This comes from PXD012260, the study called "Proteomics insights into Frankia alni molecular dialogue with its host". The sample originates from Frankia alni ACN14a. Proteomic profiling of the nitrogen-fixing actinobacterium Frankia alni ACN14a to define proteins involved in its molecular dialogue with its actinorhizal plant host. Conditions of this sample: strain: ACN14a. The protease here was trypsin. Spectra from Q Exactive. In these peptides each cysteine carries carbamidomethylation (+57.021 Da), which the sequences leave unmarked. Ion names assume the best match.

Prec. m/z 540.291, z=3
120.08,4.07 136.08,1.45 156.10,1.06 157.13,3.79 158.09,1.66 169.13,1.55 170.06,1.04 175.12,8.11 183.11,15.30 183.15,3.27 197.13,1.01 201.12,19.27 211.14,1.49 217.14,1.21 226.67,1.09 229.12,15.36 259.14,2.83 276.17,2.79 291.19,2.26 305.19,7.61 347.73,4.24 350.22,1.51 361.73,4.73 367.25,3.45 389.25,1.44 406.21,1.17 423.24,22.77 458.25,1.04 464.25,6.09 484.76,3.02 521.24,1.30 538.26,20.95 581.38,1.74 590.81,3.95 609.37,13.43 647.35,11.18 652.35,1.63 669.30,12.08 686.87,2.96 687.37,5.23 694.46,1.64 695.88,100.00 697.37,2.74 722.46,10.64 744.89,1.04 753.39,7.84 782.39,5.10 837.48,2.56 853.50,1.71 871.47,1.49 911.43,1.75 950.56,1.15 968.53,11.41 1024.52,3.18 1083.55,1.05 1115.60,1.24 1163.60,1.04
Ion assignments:
175.12	y(1)
276.17	y(2)
423.24	y(3)
538.26	y(4)
669.30	y(5)
782.39	y(6)
911.43	y(7)
1024.52	y(8)
590.81	y(9)++
647.35	y(10)++
695.88	y(11)++
464.25	y(11)+++
753.39	y(12)++
229.12	b(2)
837.48	b(7)
158.09	y(1)-NH3
259.14	y(2)-NH3
406.21	y(3)-NH3
521.24	y(4)-NH3
1163.60	y(9)-NH3
686.87	y(11)-H2O++
687.37	y(11)-NH3++
744.89	y(12)-NH3++
201.12	a(2)
183.15	int. PL-CO
211.14	int. PL
367.25	int. PLR
609.37	int. PLRLE
722.46	int. PLRLEL
120.08	F immonium
Potential peptides:
1. LDPLRLELMDFTR (0.99)
Modifications: none | Formula: C72H119N19O21S | Theoretical neutral mass: 1617.8549 Da | Cleavages seen: 12 of 12 | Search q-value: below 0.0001 | Taxon: Frankia alni | Neutral mass: 1617.851 Da | Order not fixed by the main ion series: none